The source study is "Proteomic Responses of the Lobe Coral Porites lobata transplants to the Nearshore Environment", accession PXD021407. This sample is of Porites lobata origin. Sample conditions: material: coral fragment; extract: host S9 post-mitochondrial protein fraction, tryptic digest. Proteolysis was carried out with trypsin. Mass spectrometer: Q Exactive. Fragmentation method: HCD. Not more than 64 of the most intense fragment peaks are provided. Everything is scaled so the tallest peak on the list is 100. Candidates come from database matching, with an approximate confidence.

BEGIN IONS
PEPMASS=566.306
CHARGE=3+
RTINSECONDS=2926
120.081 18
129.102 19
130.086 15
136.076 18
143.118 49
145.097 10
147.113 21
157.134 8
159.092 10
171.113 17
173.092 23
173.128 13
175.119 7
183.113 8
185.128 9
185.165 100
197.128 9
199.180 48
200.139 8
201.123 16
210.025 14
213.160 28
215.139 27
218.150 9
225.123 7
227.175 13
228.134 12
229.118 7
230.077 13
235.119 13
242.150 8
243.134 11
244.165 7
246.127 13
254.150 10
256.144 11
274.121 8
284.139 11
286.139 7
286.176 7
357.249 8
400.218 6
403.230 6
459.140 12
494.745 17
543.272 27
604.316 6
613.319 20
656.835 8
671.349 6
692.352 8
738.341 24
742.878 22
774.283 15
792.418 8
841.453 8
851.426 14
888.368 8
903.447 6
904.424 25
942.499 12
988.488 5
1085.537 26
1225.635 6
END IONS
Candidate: LVTALNPHIGYDNAAK (0.99)
Monoisotopic mass: 1695.8944 Da
Explained intensity: 44%
Bond coverage: 12 of 15
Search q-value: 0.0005
Taxon: Porites lobata
Measured neutral mass: 1695.896 Da
Specificity: one end was not made by the enzyme
Stretches of unproven order: L5-N6, G10-D12
Ions assigned:
mz,ion
147.113,y1 +K
218.150,y2 +A
145.097,y3^2 +A
403.230,y4 +N
738.341,y7 +GYD
851.426,y8 +I
988.488,y9 +H
494.745,y9^2
1085.537,y10 +P
543.272,y10^2
656.835,y12^2 +LN
692.352,y13^2 +A
742.878,y14^2 +T
792.418,y15^2 +V
213.160,b2 +LV
129.102,y1-H2O
130.086,y1-NH3
200.139,y2-H2O
201.123,y2-NH3
185.165,a2
286.176,TAL internal
400.218,TALN internal
136.076,imm. Y